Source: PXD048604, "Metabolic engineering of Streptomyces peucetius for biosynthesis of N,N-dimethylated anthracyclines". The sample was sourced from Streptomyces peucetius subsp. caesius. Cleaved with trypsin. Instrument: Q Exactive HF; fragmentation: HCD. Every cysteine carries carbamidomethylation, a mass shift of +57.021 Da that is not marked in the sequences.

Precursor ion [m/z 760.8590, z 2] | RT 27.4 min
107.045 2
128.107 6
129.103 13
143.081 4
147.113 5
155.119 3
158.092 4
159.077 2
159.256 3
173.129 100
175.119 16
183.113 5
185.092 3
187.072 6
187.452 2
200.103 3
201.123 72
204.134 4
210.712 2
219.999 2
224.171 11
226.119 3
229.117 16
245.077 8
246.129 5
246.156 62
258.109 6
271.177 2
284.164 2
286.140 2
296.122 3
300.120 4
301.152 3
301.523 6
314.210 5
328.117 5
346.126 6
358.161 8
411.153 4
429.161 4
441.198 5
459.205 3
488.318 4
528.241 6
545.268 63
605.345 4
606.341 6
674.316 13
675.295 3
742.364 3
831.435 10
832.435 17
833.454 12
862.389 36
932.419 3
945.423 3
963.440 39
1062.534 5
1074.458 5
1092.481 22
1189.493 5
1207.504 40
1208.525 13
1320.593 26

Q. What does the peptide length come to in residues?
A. Residues: 14.

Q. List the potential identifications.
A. {"TVLDETTSEPSDAR": "firm"}

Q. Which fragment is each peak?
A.
* 173.129 = a2
* 201.123 = b2
* 545.268 = y5
* 246.156 = y2
* 1207.504 = y11
* 963.440 = y9
* 862.389 = y8
* 1320.593 = y12
* 1092.481 = y10
* 175.119 = y1
* 229.117 = int(LD)
* 674.316 = y6
* 358.161 = int(LDE)
* 245.077 = int(DE)
* 346.126 = int(DET)
* 187.072 = int(DA)
* 528.241 = y5-NH3
* 314.210 = b3
* 1189.493 = y11-H2O
* 183.113 = b2-H2O
* 328.117 = int(DET-H2O)
* 158.092 = y1-NH3
* 300.120 = int(PSD)
* 429.161 = int(EPSD)
* 742.364 = b7-H2O
* 945.423 = y9-H2O
* 459.205 = int(LDET)
* 185.092 = int(PS)
* 159.077 = int(DA-CO)

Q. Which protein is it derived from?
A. Acyl-CoA carboxylase subunit beta (OGH68_26200, A0ABY6IC74), residues 2 to 15.

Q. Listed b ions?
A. b2 and b3.

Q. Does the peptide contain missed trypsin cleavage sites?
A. No missed cleavages.

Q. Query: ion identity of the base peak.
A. m/z 173.129: a2, the first 2 residues (TV), charge 1+, minus CO.